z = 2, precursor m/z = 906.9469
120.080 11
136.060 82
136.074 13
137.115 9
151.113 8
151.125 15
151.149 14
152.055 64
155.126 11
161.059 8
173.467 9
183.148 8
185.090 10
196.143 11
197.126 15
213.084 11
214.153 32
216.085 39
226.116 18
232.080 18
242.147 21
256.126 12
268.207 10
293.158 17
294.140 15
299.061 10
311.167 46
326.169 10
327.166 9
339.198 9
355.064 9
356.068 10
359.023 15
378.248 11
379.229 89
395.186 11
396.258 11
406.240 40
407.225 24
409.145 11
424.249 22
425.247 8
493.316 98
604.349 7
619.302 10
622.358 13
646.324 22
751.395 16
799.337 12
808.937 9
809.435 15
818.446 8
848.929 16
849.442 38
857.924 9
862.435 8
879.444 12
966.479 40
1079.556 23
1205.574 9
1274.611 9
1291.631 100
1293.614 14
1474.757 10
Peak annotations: 155.13 y1 | 268.21 y2 | 396.26 y3 | 493.32 y4 | 622.36 y5 | 751.40 y6 | 879.44 y7 | 966.48 y8 | 1079.56 y9 | 1291.63 y11 | 646.32 y11^2+ | 242.15 b2 | 409.15 b3 | 137.12 y1-18 | 378.25 y3-18 | 379.23 y3-17 | 604.35 y5-18 | 862.44 y7-17 | 1274.61 y11-17 | 311.17 b3-98 | 424.25 b4-98 | 214.15 a2 | 857.92 p-98^2+ | 185.09 internal PD-28 | 213.08 internal PD | 226.12 internal PQ | 326.17 internal LPD | 339.20 internal PQL | 425.25 b4-98 M+1
Sequence: QIS[+79.9663]LPDLSQEEPQLK[+8.0142] [99%]
Precursor mass error: -0.3 ppm
Bond coverage: 12 of 14
Source protein: Mitochondrial fission regulator 1 (MTFR1, Q15390)
Residues: 117-131
Protein's organism: Homo sapiens
Neutral mass: 1811.879 Da
Residues the ladder does not order: Q1-I2, P5-D6

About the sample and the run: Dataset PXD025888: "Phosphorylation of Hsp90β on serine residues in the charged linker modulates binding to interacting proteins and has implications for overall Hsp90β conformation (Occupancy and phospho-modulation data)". In terms of species, the sample is from Homo sapiens. The mass spectrometer was Orbitrap Fusion.